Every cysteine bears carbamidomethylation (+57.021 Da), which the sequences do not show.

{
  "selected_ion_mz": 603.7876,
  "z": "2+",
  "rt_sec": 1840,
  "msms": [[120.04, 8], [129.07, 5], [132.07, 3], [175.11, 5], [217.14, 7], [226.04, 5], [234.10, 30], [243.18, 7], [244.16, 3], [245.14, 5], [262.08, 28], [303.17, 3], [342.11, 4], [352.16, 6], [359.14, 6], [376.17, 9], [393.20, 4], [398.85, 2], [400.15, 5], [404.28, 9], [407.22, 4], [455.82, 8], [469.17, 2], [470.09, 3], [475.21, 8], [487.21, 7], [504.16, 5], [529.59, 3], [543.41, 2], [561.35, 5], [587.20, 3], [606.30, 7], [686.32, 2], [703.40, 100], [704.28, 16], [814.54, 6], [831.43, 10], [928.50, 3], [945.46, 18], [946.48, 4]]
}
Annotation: y1 +R (175.11), y3 +AG (303.17), y4 +T (404.28), y5 +A (475.21), y6 +M (606.30), y7 +P (703.40), y7++ (352.16), y8 +Q (831.43), y9 +N (945.46), b2 +NF (262.08), b3 +N (376.17), b4 +Q (504.16), y7-NH3 (686.32), y9-NH3 (928.50), b2-NH3 (245.14), b3-NH3 (359.14), b4-NH3 (487.21), a2 (234.10), imm. F (120.04), y7 iso1 (704.28), y9 iso1 (946.48)
Leading candidate: NFNQPMATAGR
Confidence: 99%
Modified residues: none; Formula: C50H79N17O16S; Calculated mass: 1205.5611 Da; Mass error: -0.4 ppm; Explained intensity: 78%; Bond coverage: 8 of 10; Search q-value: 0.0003; Precursor neutral mass: 1205.561 Da; Residues whose order the peaks leave open: N1-F2, A9-G10

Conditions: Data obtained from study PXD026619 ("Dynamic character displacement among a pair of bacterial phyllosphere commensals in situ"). Species listed for the study: Rhizobium sp. Leaf68 and Sphingomonas sp. Leaf257. Cell pellets lysed in urea with sonication, reduced, alkylated, trypsin digested, C18 desalted; analysed by nanoUPLC on Orbitrap Fusion Tribrid, 3% ACN/0.1% FA resolubilization. Peptides were generated by digestion with trypsin. Acquired on Orbitrap Fusion with HCD. Fragments were measured at unit resolution, so match them within 0.5 m/z.